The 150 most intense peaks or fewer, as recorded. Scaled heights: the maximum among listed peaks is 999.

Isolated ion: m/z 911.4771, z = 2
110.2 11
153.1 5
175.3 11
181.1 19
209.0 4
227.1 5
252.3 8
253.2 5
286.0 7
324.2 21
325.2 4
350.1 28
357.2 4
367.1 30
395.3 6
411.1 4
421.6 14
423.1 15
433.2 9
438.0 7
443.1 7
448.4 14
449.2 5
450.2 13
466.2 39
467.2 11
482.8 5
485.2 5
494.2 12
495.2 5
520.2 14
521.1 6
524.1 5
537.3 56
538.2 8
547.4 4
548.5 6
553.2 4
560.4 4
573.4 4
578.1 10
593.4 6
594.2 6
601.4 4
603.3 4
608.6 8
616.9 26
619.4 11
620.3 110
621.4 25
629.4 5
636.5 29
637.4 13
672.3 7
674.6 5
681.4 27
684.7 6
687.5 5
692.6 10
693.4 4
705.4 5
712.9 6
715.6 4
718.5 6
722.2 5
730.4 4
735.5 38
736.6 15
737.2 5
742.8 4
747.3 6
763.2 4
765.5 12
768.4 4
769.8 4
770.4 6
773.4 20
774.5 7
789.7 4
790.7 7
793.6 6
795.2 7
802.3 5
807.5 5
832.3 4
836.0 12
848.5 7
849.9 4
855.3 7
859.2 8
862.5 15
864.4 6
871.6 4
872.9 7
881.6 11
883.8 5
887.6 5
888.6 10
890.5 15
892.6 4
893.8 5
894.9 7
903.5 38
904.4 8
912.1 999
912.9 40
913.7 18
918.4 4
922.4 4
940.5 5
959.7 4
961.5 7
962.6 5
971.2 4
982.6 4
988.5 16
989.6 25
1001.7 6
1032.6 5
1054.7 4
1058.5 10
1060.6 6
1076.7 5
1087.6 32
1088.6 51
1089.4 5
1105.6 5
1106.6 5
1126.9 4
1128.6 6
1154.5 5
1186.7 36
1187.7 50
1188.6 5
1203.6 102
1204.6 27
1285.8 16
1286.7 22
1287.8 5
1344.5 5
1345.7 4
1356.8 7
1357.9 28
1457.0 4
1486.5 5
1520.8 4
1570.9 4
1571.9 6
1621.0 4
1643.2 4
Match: [Carbamyl]-HADVAVVVTNPEVSSVR
ID confidence: probable
PTMs: carbamylation on the N-terminus; Precursor error: +0.9 ppm; Intensity explained: 18%; Species: Methylorubrum extorquens; Order not fixed by the main ion series: T9-N10, P11-E12, S14-V16
Identified fragments: 110.2 Imm-H | 153.1 a1 | 175.3 y1 | 181.1 b1 | 252.3 b2 | 350.1 b3-NH3 | 367.1 b3 | 448.4 y4 | 466.2 b4 | 467.2 b4 iso1 | 537.3 b5 | 538.2 b5 iso1 | 547.4 y5 | 636.5 b6 | 637.4 b6 iso1 | 735.5 b7 | 736.6 b7 iso1 | 773.4 y7 | 774.5 y7 iso1 | 988.5 y9 | 1032.6 b10-NH3 | 1087.6 y10 | 1128.6 b11-H2O | 1186.7 y11 | 1285.8 y12 | 1520.8 a15 | 1570.9 y15

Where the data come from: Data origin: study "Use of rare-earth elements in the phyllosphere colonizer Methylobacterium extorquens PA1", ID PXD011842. Biological source: Methylorubrum extorquens PA1. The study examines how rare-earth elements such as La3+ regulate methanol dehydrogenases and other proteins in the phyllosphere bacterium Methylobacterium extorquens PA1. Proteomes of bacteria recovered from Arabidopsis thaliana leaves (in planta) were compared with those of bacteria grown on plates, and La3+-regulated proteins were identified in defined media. Conditions of this sample: strain: PA1; material: bacterial cells. Proteolysis was carried out with trypsin. The spectra come from Orbitrap Fusion, and fragmentation was by HCD. Fragment tolerance: 0.5 m/z.